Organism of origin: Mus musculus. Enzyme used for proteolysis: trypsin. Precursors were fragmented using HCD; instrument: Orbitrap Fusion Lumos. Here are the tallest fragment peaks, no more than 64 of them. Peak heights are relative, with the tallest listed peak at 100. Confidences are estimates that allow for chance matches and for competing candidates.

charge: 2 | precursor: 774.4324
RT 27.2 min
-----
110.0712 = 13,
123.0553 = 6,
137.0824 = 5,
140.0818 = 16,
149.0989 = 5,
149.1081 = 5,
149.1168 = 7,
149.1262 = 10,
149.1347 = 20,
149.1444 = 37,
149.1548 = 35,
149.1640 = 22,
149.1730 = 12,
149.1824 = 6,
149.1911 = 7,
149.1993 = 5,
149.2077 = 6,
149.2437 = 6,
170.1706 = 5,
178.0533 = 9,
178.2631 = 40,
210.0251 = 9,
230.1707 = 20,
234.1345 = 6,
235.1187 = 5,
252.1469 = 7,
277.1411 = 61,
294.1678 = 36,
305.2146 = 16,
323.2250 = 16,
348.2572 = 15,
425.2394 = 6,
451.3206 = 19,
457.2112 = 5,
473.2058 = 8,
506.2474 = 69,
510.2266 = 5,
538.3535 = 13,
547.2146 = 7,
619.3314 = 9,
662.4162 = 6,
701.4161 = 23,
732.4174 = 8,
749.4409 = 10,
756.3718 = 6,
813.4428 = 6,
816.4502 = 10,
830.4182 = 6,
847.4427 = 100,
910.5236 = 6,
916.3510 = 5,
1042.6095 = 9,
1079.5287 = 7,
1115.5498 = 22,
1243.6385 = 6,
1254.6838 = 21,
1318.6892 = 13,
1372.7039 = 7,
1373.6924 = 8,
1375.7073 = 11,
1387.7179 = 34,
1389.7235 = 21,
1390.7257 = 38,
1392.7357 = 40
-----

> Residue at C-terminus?
K = lysine.

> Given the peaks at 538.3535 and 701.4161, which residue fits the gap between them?
The spacing of 163.0626 matches tyrosine (Y), whose residue mass is 163.0633.

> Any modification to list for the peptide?
Yes. To report: a TMTpro tag on K10.

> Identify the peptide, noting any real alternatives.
{"HRPDLIDYSK(tmtpro)": "confident"}

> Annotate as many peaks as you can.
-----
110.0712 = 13 Imm-H,
123.0553 = 6 none,
137.0824 = 5 none,
140.0818 = 16 none,
149.0989 = 5 none,
149.1081 = 5 none,
149.1168 = 7 none,
149.1262 = 10 none,
149.1347 = 20 none,
149.1444 = 37 none,
149.1548 = 35 none,
149.1640 = 22 none,
149.1730 = 12 none,
149.1824 = 6 none,
149.1911 = 7 none,
149.1993 = 5 none,
149.2077 = 6 none,
149.2437 = 6 none,
170.1706 = 5 none,
178.0533 = 9 none,
178.2631 = 40 none,
210.0251 = 9 none,
230.1707 = 20 none,
234.1345 = 6 none,
235.1187 = 5 none,
252.1469 = 7 none,
277.1411 = 61 b_2-17,
294.1678 = 36 b_2,
305.2146 = 16 tag ion,
323.2250 = 16 none,
348.2572 = 15 none,
425.2394 = 6 none,
451.3206 = 19 y_1,
457.2112 = 5 none,
473.2058 = 8 none,
506.2474 = 69 b_4,
510.2266 = 5 none,
538.3535 = 13 y_2,
547.2146 = 7 none,
619.3314 = 9 b_5,
662.4162 = 6 none,
701.4161 = 23 y_3,
732.4174 = 8 b_6,
749.4409 = 10 none,
756.3718 = 6 none,
813.4428 = 6 none,
816.4502 = 10 y_4,
830.4182 = 6 b_7-17,
847.4427 = 100 b_7,
910.5236 = 6 none,
916.3510 = 5 none,
1042.6095 = 9 y_6,
1079.5287 = 7 b_9-18,
1115.5498 = 22 none,
1243.6385 = 6 none,
1254.6838 = 21 y_8,
1318.6892 = 13 none,
1372.7039 = 7 none,
1373.6924 = 8 none,
1375.7073 = 11 none,
1387.7179 = 34 none,
1389.7235 = 21 none,
1390.7257 = 38 none,
1392.7357 = 40 none
-----

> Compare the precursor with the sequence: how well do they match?
The error is +4.8 ppm relative to the theoretical m/z of 774.4287.

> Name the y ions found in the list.
y1, y2, y3, y4, y6 and y8.

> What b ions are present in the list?
b2, b4, b5, b6 and b7.

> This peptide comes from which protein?
Alpha-actinin-2 (Actn2, Q9JI91), residues 193 to 202.